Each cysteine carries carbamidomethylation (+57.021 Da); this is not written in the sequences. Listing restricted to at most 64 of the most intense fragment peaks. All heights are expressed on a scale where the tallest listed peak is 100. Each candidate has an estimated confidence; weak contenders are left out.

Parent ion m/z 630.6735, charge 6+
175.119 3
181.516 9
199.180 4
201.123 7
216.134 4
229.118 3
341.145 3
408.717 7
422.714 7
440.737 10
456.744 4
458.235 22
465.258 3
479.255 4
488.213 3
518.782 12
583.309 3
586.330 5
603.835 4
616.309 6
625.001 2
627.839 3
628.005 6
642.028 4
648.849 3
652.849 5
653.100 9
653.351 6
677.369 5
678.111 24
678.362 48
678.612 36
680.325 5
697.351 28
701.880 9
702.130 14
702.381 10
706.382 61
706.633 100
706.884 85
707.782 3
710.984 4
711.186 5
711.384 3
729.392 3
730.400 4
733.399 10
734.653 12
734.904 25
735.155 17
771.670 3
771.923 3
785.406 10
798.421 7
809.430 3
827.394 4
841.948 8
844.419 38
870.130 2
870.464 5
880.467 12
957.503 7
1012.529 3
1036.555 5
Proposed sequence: DLKPENFLLTSKGPEGELKLTDFGLGVFFKPGER (99%)
Modified residues: none; Formula: C175H272N42O51; Monoisotopic mass: 3777.9982 Da; Mass error: -0.2 ppm; Explained intensity: 32%; Cleavages seen: 18 of 33; Source protein: Calcium-dependent protein kinase (CrCDPK1, A8IHF4); Location: 151-184; Protein's organism: Chlamydomonas reinhardtii; Order not shown by the fragments: D1-L2, K3-E5, L9-T10, S11-K12, G13-E17, L18-K19, T21-D22, G24-L25, G26-V27, P31-E33
Fragment matches:
y1	175.12
a2	201.12
b2	229.12
internal PEN	341.15
b7 2+	422.71
y7 2+	440.74
y4	458.24
b8 2+	479.26
internal PENF	488.21
y9 2+	518.78
b5	583.31
y5	586.33
y11 2+	603.84
precursor-NH3 6+	627.84
precursor-NH3 6+ M+1	628.01
y17 3+	642.03
y12 2+	677.37
b6-NH3	680.33
b6	697.35
y6	733.40
y14 2+	785.41
y22 3+	798.42
b22 3+	809.43
b7-NH3	827.39
y15 2+	841.95
b7	844.42
y24 3+	870.13
y24 3+ M+1	870.46
y7	880.47
b8	957.50
y9	1036.56

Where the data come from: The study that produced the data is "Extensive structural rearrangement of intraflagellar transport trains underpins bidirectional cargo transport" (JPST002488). Material from Chlamydomonas reinhardtii was analysed. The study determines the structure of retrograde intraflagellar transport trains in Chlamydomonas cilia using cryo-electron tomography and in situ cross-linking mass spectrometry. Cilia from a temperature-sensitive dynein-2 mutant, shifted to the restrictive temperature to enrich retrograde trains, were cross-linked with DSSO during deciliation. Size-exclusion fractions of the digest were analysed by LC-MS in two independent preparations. Proteolysis: trypsin. MS/MS acquired on Orbitrap Eclipse.